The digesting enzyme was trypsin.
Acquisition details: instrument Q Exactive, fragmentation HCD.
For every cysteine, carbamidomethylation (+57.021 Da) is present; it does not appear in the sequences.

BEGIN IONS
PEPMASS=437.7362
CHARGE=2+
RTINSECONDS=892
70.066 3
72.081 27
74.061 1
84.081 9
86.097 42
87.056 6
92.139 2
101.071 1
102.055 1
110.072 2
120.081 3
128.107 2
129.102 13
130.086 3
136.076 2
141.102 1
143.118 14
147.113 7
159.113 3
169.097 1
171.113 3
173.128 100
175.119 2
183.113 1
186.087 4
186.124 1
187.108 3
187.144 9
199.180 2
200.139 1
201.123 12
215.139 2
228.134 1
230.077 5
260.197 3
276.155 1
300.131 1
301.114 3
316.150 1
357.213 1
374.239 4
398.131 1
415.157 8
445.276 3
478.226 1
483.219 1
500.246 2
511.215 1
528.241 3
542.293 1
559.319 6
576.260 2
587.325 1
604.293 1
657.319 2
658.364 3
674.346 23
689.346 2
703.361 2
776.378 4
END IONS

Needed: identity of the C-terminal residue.
K, lysine.

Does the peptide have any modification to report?
No, there is none to report.

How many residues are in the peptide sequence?
It has 8 residues.

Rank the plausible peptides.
{"SLDNANIK": 0.99}

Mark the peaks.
[(147.113, "y1"), (260.197, "y2"), (374.239, "y3"), (445.276, "y4"), (559.319, "y5"), (674.346, "y6"), (201.123, "b2"), (316.150, "b3"), (129.102, "y1-18"), (130.086, "y1-17"), (357.213, "y3-17"), (542.293, "y5-17"), (657.319, "y6-17"), (183.113, "b2-18"), (483.219, "b5-18"), (173.128, "a2"), (186.087, "internal NA"), (200.139, "internal NI-28"), (228.134, "internal NI"), (230.077, "internal DN"), (300.131, "internal NAN"), (301.114, "internal DNA"), (415.157, "internal DNAN"), (84.081, "immonium K-17"), (86.097, "immonium L/I"), (87.056, "immonium N")]

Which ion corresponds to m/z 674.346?
You are looking at y6 at m/z 674.346, which corresponds to the last 6 residues (DNANIK), charge 1+.

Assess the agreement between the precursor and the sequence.
The error is +2.6 ppm relative to the theoretical m/z of 437.7351.

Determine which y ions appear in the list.
y1, y2, y3, y4, y5 and y6.